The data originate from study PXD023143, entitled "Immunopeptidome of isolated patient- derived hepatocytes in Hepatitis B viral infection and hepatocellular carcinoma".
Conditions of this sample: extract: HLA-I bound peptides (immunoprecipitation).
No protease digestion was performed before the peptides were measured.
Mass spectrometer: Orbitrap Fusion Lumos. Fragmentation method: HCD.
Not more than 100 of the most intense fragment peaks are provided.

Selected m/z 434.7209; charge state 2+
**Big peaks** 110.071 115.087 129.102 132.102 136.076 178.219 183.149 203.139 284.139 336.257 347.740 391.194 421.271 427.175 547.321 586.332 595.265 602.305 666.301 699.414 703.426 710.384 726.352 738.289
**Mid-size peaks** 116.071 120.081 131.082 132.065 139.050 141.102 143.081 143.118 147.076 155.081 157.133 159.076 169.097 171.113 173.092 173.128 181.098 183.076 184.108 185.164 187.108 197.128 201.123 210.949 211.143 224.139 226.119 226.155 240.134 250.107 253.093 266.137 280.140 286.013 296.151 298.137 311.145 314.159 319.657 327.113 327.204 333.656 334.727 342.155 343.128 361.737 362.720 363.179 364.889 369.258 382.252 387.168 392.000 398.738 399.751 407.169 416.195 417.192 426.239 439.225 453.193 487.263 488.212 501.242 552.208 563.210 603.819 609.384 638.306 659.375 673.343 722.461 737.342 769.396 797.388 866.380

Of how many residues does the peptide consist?
It has 9 residues.

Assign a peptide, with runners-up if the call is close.
1. AAHM(+15.99)PAAAL | 99%

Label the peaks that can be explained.
| m/z | ion |
|---|---|
| 110.071 | imm(H) |
| 115.087 | a2 |
| 132.102 | y1 |
| 143.081 | b2 |
| 203.139 | y2 |
| 240.134 | int(PAA) |
| 280.140 | b3 |
| 298.137 | b6^2 |
| 327.204 | y4-18 |
| 333.656 | b7^2 |
| 363.179 | b4-64 |
| 387.168 | int(M(+15.99)PAA) |
| 427.175 | b4 |
| 453.193 | int(AHM(+15.99)P) |
| 595.265 | b6 |
| 602.305 | b7-64 |
| 638.306 | a7 |
| 666.301 | b7 |
| 673.343 | b8-64 |
| 726.352 | y7 |
| 737.342 | b8 |
| 797.388 | y8 |

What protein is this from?
Cyclin-dependent kinase 2-associated protein 1 (CDK2AP1, O14519), residues 8 to 16.

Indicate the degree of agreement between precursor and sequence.
Calc. m/z 434.7209, error 0.0 ppm.

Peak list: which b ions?
b2, b3, b4, b6, b7 and b8.